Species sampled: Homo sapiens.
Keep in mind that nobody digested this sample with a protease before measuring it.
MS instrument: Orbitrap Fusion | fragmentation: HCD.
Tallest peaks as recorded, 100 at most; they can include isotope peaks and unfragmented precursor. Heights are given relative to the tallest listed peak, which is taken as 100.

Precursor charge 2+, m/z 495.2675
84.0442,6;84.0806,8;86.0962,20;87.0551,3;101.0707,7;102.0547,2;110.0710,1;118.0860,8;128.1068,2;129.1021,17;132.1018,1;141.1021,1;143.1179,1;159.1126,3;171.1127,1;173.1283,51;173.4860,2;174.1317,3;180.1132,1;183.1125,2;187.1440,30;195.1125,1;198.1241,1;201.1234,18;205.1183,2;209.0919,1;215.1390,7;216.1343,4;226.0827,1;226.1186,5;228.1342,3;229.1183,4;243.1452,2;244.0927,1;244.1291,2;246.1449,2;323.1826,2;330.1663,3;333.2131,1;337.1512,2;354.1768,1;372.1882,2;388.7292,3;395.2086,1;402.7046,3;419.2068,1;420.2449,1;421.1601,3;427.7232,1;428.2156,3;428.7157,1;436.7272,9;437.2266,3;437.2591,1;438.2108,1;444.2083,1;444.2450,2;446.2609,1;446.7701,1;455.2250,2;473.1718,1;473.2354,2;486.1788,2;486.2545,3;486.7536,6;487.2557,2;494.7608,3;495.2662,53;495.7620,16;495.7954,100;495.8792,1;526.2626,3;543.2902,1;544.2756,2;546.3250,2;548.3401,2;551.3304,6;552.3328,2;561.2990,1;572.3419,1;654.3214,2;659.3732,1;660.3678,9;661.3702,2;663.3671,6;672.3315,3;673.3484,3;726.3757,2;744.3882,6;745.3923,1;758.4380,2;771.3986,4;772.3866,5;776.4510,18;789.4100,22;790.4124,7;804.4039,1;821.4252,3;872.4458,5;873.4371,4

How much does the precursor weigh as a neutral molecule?
Result 988.520 Da; calc: (m/z − 1.00728) × 2.

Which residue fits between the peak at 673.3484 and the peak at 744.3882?
The spacing of 71.0398 matches alanine (A), whose residue mass is 71.0371.

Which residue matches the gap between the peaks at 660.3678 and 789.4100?
Taking the difference yields 129.0422, in agreement with glutamate (E), residue mass 129.0426.

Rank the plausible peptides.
{"SLENKTAQV": "99%"}

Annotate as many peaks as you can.
  84.04 imm E-H2O
  84.08 imm K-NH3
  86.10 imm L/I
  87.06 imm N
  101.07 imm Q
  102.05 imm E
  118.09 y1+
  173.13 a2+
  174.13 a2+ isotope
  183.11 b2-H2O+
  201.12 b2+
  226.08 internal EN-H2O
  228.13 y2-H2O+
  229.12 y2-NH3+
  243.15 internal NK
  244.09 internal EN
  246.14 y2+
  330.17 b3+
  354.18 internal ENK-H2O
  372.19 internal ENK
  395.21 y7++
  427.72 b8-H2O++
  428.22 b8-NH3++
  428.72 b8-NH3++ isotope
  436.73 b8++
  437.23 b8++ isotope
  444.21 b4+
  473.24 internal ENKT
  486.75 precursor-NH3++
  487.26 precursor-NH3++ isotope
  495.27 precursor++
  546.33 y5+
  660.37 y6+
  661.37 y6+ isotope
  673.35 b6+
  726.38 b7-H2O+
  744.39 b7+
  745.39 b7+ isotope
  771.40 y7-H2O+
  772.39 y7-NH3+
  789.41 y7+
  790.41 y7+ isotope
  872.45 b8+
Looks chimeric with: TIIDKSKSV (2+, m/z 495.80): y2+ 205.12, b2+ 215.14, y3+ 333.21, y4+ 420.24, y5+ 548.34, y6+ 663.37, y7+ 776.45